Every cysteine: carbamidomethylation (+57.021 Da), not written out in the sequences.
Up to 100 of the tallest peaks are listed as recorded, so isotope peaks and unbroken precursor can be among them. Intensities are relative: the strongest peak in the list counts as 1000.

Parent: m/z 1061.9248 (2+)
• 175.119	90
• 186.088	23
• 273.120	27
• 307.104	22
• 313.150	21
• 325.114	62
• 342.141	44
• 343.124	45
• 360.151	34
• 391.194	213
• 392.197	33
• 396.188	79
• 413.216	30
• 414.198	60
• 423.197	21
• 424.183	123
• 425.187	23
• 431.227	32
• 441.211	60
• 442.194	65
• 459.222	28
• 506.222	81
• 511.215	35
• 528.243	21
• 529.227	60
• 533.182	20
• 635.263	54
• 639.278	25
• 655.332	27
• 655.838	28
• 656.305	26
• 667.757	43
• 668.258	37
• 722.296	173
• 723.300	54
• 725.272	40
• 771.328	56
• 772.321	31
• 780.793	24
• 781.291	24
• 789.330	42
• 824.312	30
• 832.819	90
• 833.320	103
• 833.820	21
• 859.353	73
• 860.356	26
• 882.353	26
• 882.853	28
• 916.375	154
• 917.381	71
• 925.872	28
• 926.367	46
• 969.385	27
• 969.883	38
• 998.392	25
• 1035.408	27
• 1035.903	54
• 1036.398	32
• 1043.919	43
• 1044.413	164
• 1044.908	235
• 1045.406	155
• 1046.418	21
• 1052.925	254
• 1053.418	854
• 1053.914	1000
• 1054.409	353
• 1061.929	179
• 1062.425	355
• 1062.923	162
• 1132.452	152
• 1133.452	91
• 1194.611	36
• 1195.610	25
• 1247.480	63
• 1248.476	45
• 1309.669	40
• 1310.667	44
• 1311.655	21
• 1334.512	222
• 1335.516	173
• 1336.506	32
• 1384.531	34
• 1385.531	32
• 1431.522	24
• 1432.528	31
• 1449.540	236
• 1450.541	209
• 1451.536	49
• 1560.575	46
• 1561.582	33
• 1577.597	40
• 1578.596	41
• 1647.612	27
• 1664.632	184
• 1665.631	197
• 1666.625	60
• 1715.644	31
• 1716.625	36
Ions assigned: 175.12 [y1]; 391.19 [y3]; 506.22 [y4]; 635.26 [y5]; 722.30 [y6]; 859.35 [y7]; 916.38 [y8]; 1132.45 [y10]; 1247.48 [y11]; 1334.51 [y12]; 667.76 [y12 2+]; 1449.54 [y13]; 725.27 [y13 2+]; 1577.60 [y14]; 1664.63 [y15]; 832.82 [y15 2+]; 882.35 [y16 2+]; 925.87 [y17 2+]; 969.39 [y18 2+]; 186.09 [b2]; 273.12 [b3]; 360.15 [b4]; 459.22 [b5]; 1431.52 [y13-H2O]; 1560.58 [y14-NH3]; 780.79 [y14-NH3 2+]; 1647.61 [y15-NH3]; 824.31 [y15-NH3 2+]; 342.14 [b4-H2O]; 343.12 [b4-NH3]; 441.21 [b5-H2O]; 442.19 [b5-NH3]; 528.24 [b6-H2O]; 529.23 [b6-NH3]; 656.31 [b7-H2O]; 771.33 [b8-H2O]; 1384.53 [b14-NH3]; 1715.64 [b17-NH3]; 431.23 [a5]; 1052.93 [prec-H2O 2+]; 1053.42 [prec-NH3 2+]; 1061.93 [prec 2+]; 392.20 [y3 M+1]; 668.26 [y12 2+ M+1]; 723.30 [y6 M+1]; 781.29 [y14-NH3 2+ M+1]; 833.32 [y15 2+ M+1]; 833.82 [y15 2+ M+2]; 860.36 [y7 M+1]; 882.85 [y16 2+ M+1]; 917.38 [y8 M+1]; 926.37 [y17 2+ M+1]; 969.88 [y18 2+ M+1]; 1053.91 [prec-NH3 2+ M+1]; 1054.41 [prec-NH3 2+ M+2]; 1062.43 [prec 2+ M+1]; 1062.92 [prec 2+ M+2]; 1133.45 [y10 M+1]; 1248.48 [y11 M+1]; 1335.52 [y12 M+1]; 1385.53 [b14-NH3 M+1]; 1432.53 [y13-H2O M+1]; 1450.54 [y13 M+1]; 1451.54 [y13 M+2]; 1561.58 [y14-NH3 M+1]; 1578.60 [y14 M+1]; 1665.63 [y15 M+1]; 1666.63 [y15 M+2]
ID: QGSSVSQDSDSEGHSEDSER
Posterior probability: 99%
Formula: C79H123N27O42
Mass error: +1.5 ppm
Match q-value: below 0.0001
Source protein: Filaggrin (FLG, P20930)
Observed mass: 2121.835 Da
Stretches of unproven order: Q1-G2, S11-E12, S18-E19

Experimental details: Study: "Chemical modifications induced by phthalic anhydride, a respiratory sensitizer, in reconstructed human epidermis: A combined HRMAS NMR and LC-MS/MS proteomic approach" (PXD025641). Source organism: Homo sapiens. Sample details: material: reconstructed human epidermis. Protein cleavage by trypsin. MS used: Q Exactive HF.